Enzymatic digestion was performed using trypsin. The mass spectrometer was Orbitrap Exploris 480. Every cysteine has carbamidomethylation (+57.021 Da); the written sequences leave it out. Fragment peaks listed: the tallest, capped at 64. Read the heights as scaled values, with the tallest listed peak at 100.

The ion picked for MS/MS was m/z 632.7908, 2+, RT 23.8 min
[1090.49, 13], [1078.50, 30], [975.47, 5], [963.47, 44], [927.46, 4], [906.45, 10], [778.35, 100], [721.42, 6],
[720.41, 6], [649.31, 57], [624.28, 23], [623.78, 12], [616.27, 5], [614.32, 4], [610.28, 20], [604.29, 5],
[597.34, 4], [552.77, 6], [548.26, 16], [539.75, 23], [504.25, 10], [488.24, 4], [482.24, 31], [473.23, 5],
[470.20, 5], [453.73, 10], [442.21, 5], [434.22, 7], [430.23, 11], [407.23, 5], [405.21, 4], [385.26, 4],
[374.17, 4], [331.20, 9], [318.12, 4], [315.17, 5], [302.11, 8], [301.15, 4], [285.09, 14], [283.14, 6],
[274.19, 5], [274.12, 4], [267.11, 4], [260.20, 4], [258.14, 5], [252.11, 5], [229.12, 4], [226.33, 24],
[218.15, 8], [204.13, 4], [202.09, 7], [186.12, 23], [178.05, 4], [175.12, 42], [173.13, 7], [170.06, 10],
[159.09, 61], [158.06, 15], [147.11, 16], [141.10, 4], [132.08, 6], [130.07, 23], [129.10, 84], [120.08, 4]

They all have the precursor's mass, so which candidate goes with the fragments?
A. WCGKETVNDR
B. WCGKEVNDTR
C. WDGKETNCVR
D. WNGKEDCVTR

Answer: C

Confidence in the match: 0.99
Labelled peaks: immonium W at 159.09, y1 at 175.12, internal GK at 186.12, internal KE at 258.14, a2 at 274.12, y2 at 274.19, internal DGK at 301.15, b2 at 302.11, internal GKE at 315.17, y3 at 434.22, y7 2+ at 453.73, b4-NH3 at 470.20, y8-H2O 2+ at 473.23, y8 2+ at 482.24, y9 2+ at 539.75, y4 at 548.26, b5 at 616.27, prec-H2O 2+ at 623.78, prec-NH3 2+ at 624.28, y5 at 649.31, y6 at 778.35, y7 at 906.45, y8 at 963.47, y9 at 1078.50